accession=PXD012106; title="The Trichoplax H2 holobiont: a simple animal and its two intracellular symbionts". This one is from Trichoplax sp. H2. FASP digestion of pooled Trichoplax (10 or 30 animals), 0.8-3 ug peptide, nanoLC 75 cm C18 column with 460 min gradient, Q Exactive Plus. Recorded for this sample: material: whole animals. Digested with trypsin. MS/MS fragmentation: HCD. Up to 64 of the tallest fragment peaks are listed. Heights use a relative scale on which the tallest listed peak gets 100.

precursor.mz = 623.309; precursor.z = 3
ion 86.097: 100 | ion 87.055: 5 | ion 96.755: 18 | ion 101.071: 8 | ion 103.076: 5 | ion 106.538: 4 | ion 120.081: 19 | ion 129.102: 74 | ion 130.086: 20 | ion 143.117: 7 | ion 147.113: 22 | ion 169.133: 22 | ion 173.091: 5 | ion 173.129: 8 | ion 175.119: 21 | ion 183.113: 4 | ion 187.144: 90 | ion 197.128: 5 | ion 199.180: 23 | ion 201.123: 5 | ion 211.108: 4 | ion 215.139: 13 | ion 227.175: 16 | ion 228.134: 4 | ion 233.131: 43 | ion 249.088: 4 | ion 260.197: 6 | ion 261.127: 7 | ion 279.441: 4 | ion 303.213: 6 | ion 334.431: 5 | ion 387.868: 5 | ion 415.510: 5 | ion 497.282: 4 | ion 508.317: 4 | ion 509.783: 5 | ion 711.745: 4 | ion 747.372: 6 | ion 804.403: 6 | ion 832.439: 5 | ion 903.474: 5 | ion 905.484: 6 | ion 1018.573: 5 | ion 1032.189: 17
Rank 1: M(+15.99)INDAEKFADDDKVLK, probability 90%
Mods: oxidation on M1; Cleavages seen: 6 of 15; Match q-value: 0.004; From protein: Endoplasmic reticulum chaperone BIP (TRIADDRAFT_63625, B3RNC0); Location: 542-557
Annotation: 147.113 = y1 +K | 260.197 = y2 +L | 832.439 = y7 | 903.474 = y8 +A | 747.372 = y13^2+ | 804.403 = y14^2+ +N | 261.127 = b2 +M(+15.99)I | 129.102 = y1-H2O | 130.086 = y1-NH3 | 197.128 = b2-CH4SO | 233.131 = a2 | 86.097 = imm(L/I) | 87.055 = imm(N) | 120.081 = imm(F)